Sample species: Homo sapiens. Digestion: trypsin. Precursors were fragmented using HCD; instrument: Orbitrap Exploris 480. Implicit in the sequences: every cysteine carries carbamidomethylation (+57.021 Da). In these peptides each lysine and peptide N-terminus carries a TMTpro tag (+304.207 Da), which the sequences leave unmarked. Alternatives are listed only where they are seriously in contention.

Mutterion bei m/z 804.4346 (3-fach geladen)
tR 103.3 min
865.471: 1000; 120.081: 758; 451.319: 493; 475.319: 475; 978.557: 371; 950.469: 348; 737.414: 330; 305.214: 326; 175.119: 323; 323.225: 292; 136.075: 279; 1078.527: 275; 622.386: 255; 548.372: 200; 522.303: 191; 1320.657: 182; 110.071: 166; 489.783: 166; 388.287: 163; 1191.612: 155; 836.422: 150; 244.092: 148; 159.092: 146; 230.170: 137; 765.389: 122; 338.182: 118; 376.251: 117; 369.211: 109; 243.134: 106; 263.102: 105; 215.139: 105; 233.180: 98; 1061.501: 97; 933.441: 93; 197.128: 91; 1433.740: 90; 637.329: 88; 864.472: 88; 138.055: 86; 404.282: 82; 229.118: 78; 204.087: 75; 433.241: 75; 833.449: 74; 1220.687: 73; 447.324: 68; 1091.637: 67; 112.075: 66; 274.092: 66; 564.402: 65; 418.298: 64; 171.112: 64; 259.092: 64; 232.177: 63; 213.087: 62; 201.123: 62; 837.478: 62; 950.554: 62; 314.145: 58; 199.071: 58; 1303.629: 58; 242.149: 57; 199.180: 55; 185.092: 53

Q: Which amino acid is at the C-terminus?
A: Residue: arginine (R).

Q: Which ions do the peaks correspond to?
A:
y1 +R	175.12
y2 +Y	338.18
y4 +AI	522.30
y5 +D	637.33
y6 +Q	765.39
y7 +A	836.42
y8 +N	950.47
y9 +Q	1078.53
y10 +L	1191.61
y11 +E	1320.66
y12 +I	1433.74
b1 +A	376.25
b2 +V	475.32
b3 +F	622.39
b4 +D	737.41
b5 +Q	865.47
b6 +I	978.56
b7 +I	1091.64
b8 +E	1220.69
y8-NH3	933.44
y9-NH3	1061.50
y11-NH3	1303.63
a2	447.32
a5	837.48
int. IE-CO	215.14
int. QI	242.15
int. IE	243.13
int. DQ	244.09
int. FD	263.10
int. QNA	314.15
imm. F	120.08
imm. Y	136.08
cleaved tag	305.21

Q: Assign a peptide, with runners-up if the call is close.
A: AVFDQIIELQNAQDAIYR (confidence 0.99)